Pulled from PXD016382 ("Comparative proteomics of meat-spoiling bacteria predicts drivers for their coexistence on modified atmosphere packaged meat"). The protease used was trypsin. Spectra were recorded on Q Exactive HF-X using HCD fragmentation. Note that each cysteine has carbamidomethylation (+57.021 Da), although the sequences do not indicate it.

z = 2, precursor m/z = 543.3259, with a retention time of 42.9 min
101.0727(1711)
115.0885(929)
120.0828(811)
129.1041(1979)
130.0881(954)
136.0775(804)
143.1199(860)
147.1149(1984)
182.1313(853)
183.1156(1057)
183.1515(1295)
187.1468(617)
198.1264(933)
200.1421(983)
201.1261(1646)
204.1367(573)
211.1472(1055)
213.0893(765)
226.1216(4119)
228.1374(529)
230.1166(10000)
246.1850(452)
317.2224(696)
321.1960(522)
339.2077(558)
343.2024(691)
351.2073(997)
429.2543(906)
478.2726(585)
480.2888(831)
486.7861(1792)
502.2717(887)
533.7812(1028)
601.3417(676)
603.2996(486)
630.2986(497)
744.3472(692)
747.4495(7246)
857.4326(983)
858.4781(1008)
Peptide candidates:
1) LPQPGIYAVK [90%]
Mods: none
Chemical formula: C52H84N12O13
Calculated monoisotopic mass: 1084.6281 Da
Error: +8.4 ppm
Share of listed intensity explained: 45%
From protein: Riboflavin biosynthesis protein (ribF, A0AAW9JS48)
Location: 222-231
Taxon: Carnobacterium maltaromaticum
Order not fixed by the main ion series: P4-I6
Identified fragments: immonium Q at 101.0727; y1-H2O at 129.1041; y1-NH3 at 130.0881; immonium Y at 136.0775; y1 at 147.1149; a2 at 183.1515; b2 at 211.1472; y2 at 246.1850; y3 at 317.2224; b3-H2O at 321.1960; b3 at 339.2077; y9-NH3++ at 478.2726; y4 at 480.2888; y9++ at 486.7861; int(PGIYA) at 502.2717; int(PGIYAV) at 601.3417; y7 at 747.4495; y8-NH3 at 858.4781